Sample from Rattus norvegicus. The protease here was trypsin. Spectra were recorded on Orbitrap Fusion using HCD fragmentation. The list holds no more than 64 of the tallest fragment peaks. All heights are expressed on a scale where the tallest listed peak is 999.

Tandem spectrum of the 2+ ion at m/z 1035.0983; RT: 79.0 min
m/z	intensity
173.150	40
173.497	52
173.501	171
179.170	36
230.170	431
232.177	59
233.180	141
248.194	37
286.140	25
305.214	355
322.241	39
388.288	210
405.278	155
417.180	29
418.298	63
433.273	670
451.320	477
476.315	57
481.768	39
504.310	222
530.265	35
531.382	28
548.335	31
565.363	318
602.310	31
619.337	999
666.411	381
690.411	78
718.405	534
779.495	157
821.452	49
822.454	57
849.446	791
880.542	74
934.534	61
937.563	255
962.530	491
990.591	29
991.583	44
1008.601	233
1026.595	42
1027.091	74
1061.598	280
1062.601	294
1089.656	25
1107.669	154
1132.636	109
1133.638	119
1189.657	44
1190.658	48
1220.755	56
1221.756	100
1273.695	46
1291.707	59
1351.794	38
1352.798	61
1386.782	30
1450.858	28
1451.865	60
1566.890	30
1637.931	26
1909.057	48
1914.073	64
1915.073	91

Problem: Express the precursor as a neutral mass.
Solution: Evaluating 2 × (m/z − 1.00728) gives 2068.182 Da.

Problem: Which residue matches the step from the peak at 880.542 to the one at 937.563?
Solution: Here the gap is 57.021, a match for glycine (G) with its residue mass of 57.021.

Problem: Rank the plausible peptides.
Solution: (tmtpro)-QADVMIVAGTLTNK(tmtpro) (0.99)

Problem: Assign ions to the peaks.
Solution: 619.337 (b(3)) | 849.446 (b(5)) | 433.273 (b(1)) | 718.405 (b(4)) | 962.530 (b(6)) | 451.320 (y(1)) | 666.411 (y(3)) | 305.214 (whole tag) | 565.363 (y(2)) | 1062.601 (b(7) isotope) | 1061.598 (b(7)) | 937.563 (y(6)) | 1008.601 (y(7)) | 504.310 (b(2)) | 779.495 (y(4)) | 405.278 (a(1)) | 1107.669 (y(8)) | 1133.638 (b(8) isotope) | 1132.636 (b(8)) | 690.411 (a(4)) | 1027.091 (p-NH3++ isotope) | 880.542 (y(5)) | 934.534 (a(6)) | 1352.798 (y(10) isotope) | 476.315 (a(2)) | 1220.755 (y(9)) | 821.452 (a(5)) | 1190.658 (b(9) isotope) | 1189.657 (b(9)) | 991.583 (y(7)-NH3) | 1026.595 (p-NH3++) | 1351.794 (y(10)) | 548.335 (y(2)-NH3) | 602.310 (b(3)-NH3) | 417.180 (internal ADVM) | 990.591 (y(7)-H2O) | 1450.858 (y(11)) | 286.140 (internal ADV) | 1089.656 (y(8)-H2O)

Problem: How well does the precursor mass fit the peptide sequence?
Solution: With a calculated m/z of 1035.0997, the error comes to -1.3 ppm.